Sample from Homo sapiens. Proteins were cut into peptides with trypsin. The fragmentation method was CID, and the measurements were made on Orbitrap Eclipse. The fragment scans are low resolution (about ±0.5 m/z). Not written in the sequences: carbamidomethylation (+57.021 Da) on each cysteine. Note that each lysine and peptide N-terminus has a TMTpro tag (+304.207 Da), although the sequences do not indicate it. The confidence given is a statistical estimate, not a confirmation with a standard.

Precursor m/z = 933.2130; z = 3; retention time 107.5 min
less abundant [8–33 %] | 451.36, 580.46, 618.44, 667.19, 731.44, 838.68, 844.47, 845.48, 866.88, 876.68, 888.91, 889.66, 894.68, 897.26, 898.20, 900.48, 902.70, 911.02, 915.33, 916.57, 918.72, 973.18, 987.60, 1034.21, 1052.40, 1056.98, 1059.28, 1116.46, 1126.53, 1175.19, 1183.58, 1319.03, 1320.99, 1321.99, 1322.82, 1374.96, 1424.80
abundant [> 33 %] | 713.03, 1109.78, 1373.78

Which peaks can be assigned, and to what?
y1 (451.36) | y2 (580.46) | b3 (618.44) | y7(2+) (713.03) | b4 (731.44) | b5 (844.47) | b5 M+1 (845.48) | y13(2+) (1034.21) | b14(2+) (1052.40) | b15(2+) (1109.78) | y15(2+) (1126.53) | b10 (1373.78) | b10 M+1 (1374.96) | y7 (1424.80)

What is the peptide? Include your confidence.
ELAILLGMLDPAEKDEK
Probability correct: 0.99

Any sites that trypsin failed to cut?
1, located after K14.

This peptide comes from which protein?
Peroxiredoxin-6 (PRDX6, P30041), residues 109 to 125.

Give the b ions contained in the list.
b3, b4, b5, b10, b14 and b15.